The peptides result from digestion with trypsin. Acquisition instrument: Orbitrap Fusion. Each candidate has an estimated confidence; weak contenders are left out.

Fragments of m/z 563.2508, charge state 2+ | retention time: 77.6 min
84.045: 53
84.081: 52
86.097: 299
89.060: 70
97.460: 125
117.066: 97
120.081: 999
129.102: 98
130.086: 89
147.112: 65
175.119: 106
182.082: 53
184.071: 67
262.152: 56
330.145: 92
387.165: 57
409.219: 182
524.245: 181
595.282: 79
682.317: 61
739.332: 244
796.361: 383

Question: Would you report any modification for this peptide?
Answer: Reportable modification: yes; cyclisation to pyroglutamate on the N-terminus.

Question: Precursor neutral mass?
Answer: 1124.487 Da, found by subtracting 1.00728 from the m/z and multiplying the difference by 2.

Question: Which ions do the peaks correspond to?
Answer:
y1: 175.12
y2: 262.15
y3: 409.22
y4: 524.25
y5: 595.28
y6: 682.32
y7: 739.33
y8: 796.36
b3: 330.15
b4: 387.17
a1: 84.05
Imm-F: 120.08

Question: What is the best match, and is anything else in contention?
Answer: [Gln->pyro-Glu]-QAFGGSADFSR
Certainty: confident, 99%